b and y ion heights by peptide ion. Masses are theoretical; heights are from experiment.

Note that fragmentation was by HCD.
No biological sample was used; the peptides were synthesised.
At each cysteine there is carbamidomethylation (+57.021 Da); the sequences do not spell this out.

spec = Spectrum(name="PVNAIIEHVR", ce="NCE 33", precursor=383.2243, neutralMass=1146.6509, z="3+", ms2=[
    (175.119, 64, "y1"),
    (197.128, 25, "b2"),
    (206.127, 12, "y3^2"),
    (270.648, 2, "y4^2"),
    (274.187, 23, "y2"),
    (311.171, 43, "b3"),
    (327.190, 4, "y5^2"),
    (382.208, 51, "b4"),
    (383.732, 3, "y6^2"),
    (411.246, 58, "y3"),
    (495.293, 7, "b5"),
    (540.289, 76, "y4"),
    (653.373, 100, "y5"),
    (766.457, 35, "y6"),
    (837.494, 22, "y7"),
    (951.537, 9, "y8")
])

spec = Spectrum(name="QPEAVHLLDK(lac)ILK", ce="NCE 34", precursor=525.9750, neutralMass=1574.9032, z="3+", ms2=[
    (147.113, 57, "y1"),
    (260.197, 59, "y2"),
    (373.281, 22, "y3"),
    (502.264, 10, "b9^2"),
    (526.329, 100, "y8^2"),
    (573.397, 31, "y4"),
    (575.863, 11, "y9^2"),
    (611.382, 28, "y10^2"),
    (675.903, 21, "y11^2"),
    (688.424, 66, "y5"),
    (724.430, 8, "y12^2"),
    (801.508, 100, "y6"),
    (914.592, 93, "y7"),
    (1003.521, 18, "b9"),
    (1051.651, 17, "y8")
])

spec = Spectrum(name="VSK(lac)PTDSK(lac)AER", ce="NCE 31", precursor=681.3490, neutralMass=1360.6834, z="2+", ms2=[
    (175.119, 11, "y1"),
    (187.108, 2, "b2"),
    (304.162, 2, "y2"),
    (375.199, 3, "y3"),
    (387.224, 4, "b3"),
    (389.190, 1, "y6^2"),
    (439.714, 1, "y7^2"),
    (488.241, 22, "y8^2"),
    (494.253, 1, "b8^2"),
    (575.315, 2, "y4"),
    (588.299, 18, "y9^2"),
    (631.815, 1, "y10^2"),
    (662.347, 9, "y5"),
    (700.351, 1, "b6"),
    (777.374, 5, "y6"),
    (787.383, 1, "b7"),
    (878.421, 9, "y7"),
    (975.474, 100, "y8"),
    (987.499, 1, "b8"),
    (1175.590, 2, "y9"),
    (1262.622, 1, "y10")
])

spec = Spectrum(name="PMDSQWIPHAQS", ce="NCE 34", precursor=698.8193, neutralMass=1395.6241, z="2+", ms2=[
    (106.050, 1, "y1"),
    (229.101, 15, "b2"),
    (234.108, 4, "y2"),
    (305.146, 4, "y3"),
    (344.127, 29, "b3"),
    (431.159, 8, "b4"),
    (442.204, 15, "y4"),
    (539.257, 100, "y5"),
    (546.750, 6, "b9^2"),
    (559.218, 13, "b5"),
    (582.269, 2, "b10^2"),
    (652.341, 11, "y6"),
    (745.297, 15, "b6"),
    (838.421, 6, "y7"),
    (858.381, 9, "b7"),
    (955.434, 2, "b8"),
    (1053.511, 4, "y9"),
    (1092.493, 2, "b9"),
    (1163.530, 1, "b10"),
    (1168.538, 8, "y10"),
    (1299.579, 6, "y11")
])

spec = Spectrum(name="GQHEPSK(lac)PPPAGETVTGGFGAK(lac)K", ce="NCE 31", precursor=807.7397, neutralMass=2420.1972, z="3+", ms2=[
    (147.113, 51, "y1"),
    (186.087, 16, "b2"),
    (275.124, 2, "b5^2"),
    (323.146, 13, "b3"),
    (347.229, 23, "y2"),
    (418.266, 7, "y3"),
    (418.698, 9, "b7^2"),
    (452.189, 73, "b4"),
    (467.225, 8, "b8^2"),
    (475.287, 4, "y4"),
    (515.751, 3, "b9^2"),
    (564.278, 9, "b10^2"),
    (583.806, 1, "y11^2"),
    (622.356, 8, "y5"),
    (628.307, 16, "b12^2"),
    (636.274, 10, "b6"),
    (679.377, 29, "y6"),
    (736.399, 30, "y7"),
    (743.352, 20, "b14^2"),
    (744.888, 45, "y15^2"),
    (793.415, 69, "y16^2"),
    (836.390, 99, "b7"),
    (837.446, 100, "y8"),
    (843.410, 2, "b16^2"),
    (900.432, 16, "b18^2"),
    (933.442, 4, "b8"),
    (936.515, 14, "y9"),
    (985.515, 20, "y19^2"),
    (1037.563, 18, "y10"),
    (1166.605, 14, "y11"),
    (1182.595, 2, "y22^2"),
    (1198.585, 7, "b11"),
    (1223.627, 56, "y12"),
    (1255.607, 2, "b12"),
    (1294.664, 9, "y13"),
    (1384.649, 2, "b13"),
    (1391.717, 14, "y14"),
    (1485.697, 1, "b14"),
    (1488.769, 15, "y15"),
    (1585.822, 2, "y16")
])

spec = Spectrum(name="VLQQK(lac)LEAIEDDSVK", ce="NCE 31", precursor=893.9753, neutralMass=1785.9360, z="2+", ms2=[
    (147.113, 30, "y1"),
    (213.160, 48, "b2"),
    (246.181, 8, "y2"),
    (333.213, 29, "y3"),
    (341.218, 44, "b3"),
    (403.201, 1, "y7^2"),
    (448.240, 31, "y4"),
    (469.277, 21, "b4"),
    (559.782, 1, "y10^2"),
    (563.267, 30, "y5"),
    (659.840, 3, "y11^2"),
    (669.393, 28, "b5"),
    (692.310, 57, "y6"),
    (723.870, 4, "y12^2"),
    (771.388, 7, "b13^2"),
    (782.477, 6, "b6"),
    (787.899, 3, "y13^2"),
    (805.394, 44, "y7"),
    (876.431, 76, "y8"),
    (911.520, 4, "b7"),
    (982.557, 4, "b8"),
    (1005.474, 90, "y9"),
    (1095.641, 1, "b9"),
    (1118.558, 100, "y10"),
    (1318.674, 47, "y11"),
    (1446.732, 24, "y12"),
    (1541.769, 2, "b13"),
    (1574.791, 4, "y13"),
    (1687.875, 1, "y14")
])

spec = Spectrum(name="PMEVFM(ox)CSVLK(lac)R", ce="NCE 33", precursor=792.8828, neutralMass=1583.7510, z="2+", ms2=[
    (175.119, 35, "y1"),
    (229.101, 62, "b2"),
    (358.143, 100, "b3"),
    (375.235, 13, "y2"),
    (457.212, 34, "b4"),
    (488.319, 19, "y3"),
    (587.388, 11, "y4"),
    (604.280, 6, "b5"),
    (674.420, 20, "y5")
])

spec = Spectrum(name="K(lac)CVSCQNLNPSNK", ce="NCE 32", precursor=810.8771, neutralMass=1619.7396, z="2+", ms2=[
    (147.113, 25, "y1"),
    (261.156, 20, "y2"),
    (348.188, 13, "y3"),
    (418.175, 58, "b6^2"),
    (445.241, 100, "y4"),
    (559.283, 21, "y5"),
    (672.367, 12, "y6"),
    (786.410, 5, "y7"),
    (914.469, 6, "y8"),
    (949.387, 3, "b7")
])